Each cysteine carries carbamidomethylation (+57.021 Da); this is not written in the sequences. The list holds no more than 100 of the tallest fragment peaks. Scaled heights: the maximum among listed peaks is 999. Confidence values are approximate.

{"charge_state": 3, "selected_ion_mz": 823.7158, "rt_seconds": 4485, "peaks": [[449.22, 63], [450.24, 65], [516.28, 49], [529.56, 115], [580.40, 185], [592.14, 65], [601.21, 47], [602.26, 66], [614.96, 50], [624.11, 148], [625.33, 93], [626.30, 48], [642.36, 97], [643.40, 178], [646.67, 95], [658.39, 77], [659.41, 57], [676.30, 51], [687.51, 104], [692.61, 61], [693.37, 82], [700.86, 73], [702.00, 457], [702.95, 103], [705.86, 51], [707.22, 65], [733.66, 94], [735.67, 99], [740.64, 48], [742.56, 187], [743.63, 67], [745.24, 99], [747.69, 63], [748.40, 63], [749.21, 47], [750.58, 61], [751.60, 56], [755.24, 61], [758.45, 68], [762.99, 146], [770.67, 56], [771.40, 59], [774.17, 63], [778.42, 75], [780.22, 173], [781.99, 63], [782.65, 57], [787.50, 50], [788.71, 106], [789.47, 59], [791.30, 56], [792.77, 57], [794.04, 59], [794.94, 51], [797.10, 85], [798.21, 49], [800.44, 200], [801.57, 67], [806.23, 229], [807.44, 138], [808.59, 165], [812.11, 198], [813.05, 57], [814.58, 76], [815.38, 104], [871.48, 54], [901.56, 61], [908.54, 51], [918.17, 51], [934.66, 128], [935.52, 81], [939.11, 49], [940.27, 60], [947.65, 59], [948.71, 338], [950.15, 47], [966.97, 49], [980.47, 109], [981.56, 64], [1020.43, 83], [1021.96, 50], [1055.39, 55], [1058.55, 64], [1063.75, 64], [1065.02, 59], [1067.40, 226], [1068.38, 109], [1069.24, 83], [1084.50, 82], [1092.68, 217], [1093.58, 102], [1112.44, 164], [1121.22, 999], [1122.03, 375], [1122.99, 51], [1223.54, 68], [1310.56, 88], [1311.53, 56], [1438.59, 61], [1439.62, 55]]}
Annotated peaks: 602.26 y7, 980.47 y10, 1067.40 y11, 1223.54 y13, 1310.56 y14, 1438.59 y16, 687.51 b6, 800.44 b7, 580.40 b11²⁺, 624.11 b12²⁺, 702.00 b14²⁺, 745.24 b15²⁺, 934.66 b18²⁺, 1020.43 b20²⁺, 1092.68 b22²⁺, 1121.22 b23²⁺, 643.40 b13-H2O²⁺, 780.22 b16-H2O²⁺ or b24³⁺, 801.57 b7 13C, 981.56 y10 13C, 1068.38 y11 13C, 1311.53 y14 13C, 1439.62 y16 13C
Putative IDs:
1) KIKDAMICAGASGVSSCMGDSGGPL, probability 99%
Formula: C99H169N29O36S4
Error: +3.6 ppm
Matched intensity: 38%
Organism: Bos taurus
Residues whose order the peaks leave open: K1-M6, C8-A9, G10-A11, G13-V14, S16-M18, G19-D20, S21-G22, P24-L25

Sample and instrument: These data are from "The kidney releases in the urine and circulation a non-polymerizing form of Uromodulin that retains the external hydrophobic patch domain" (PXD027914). The sample originates from Homo sapiens. Experimental condition: method: Orbitrap Fusion Lumos, chymotrypsin digest, CID. Protease: chymotrypsin. Dissociation method: CID. Fragment masses are of low resolution, good to about 0.5 m/z.